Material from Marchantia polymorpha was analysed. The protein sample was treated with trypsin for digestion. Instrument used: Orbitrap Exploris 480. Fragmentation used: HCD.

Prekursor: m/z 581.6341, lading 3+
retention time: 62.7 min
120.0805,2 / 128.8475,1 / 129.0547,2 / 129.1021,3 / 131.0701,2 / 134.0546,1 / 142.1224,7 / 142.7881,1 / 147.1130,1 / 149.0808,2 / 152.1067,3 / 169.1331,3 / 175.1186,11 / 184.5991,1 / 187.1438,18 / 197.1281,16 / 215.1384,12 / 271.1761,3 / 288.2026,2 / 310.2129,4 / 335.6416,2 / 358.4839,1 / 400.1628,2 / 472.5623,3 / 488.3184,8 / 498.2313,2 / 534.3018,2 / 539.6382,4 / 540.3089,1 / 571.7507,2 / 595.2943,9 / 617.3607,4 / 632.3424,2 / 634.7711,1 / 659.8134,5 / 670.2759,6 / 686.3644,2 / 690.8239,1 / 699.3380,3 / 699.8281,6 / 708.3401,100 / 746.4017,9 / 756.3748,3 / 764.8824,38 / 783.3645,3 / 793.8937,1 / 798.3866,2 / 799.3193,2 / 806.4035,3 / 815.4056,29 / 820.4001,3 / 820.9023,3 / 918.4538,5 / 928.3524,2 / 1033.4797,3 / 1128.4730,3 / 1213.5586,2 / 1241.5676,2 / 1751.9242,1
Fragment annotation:
- 175.1186: y1 +R
- 288.2026: y2 +I
- 488.3184: y4 +TV
- 617.3607: y5 +E
- 746.4017: y6 +E
- 918.4538: y8 +GD
- 1033.4797: y9 +D
- 595.2943: y10++ +R
- 659.8134: y11++ +E
- 708.3401: y12++ +P
- 472.5623: y12+++
- 764.8824: y13++ +L
- 815.4056: y14++ +T
- 215.1384: b2 +LT
- 271.1761: y2-NH3
- 699.3380: y12-H2O++
- 699.8281: y12-NH3++
- 756.3748: y13-NH3++
- 806.4035: y14-H2O++
- 197.1281: b2-H2O
- 310.2129: b3-H2O
- 187.1438: a2
- 498.2313: internal PERD
- 670.2759: internal PERDGD
Candidates, best first:
1) LTLPERDGDEETVIR	99%
Modifications: none
Elemental formula: C73H123N21O28
Precursor mass error: -2.4 ppm
Share of listed intensity explained: 80%
Bond coverage: 12 of 14
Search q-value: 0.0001
Source protein: CUE domain-containing protein (AXG93_1420s1070, A0A176VWQ8)
Species: Marchantia polymorpha
Observed mass: 1741.880 Da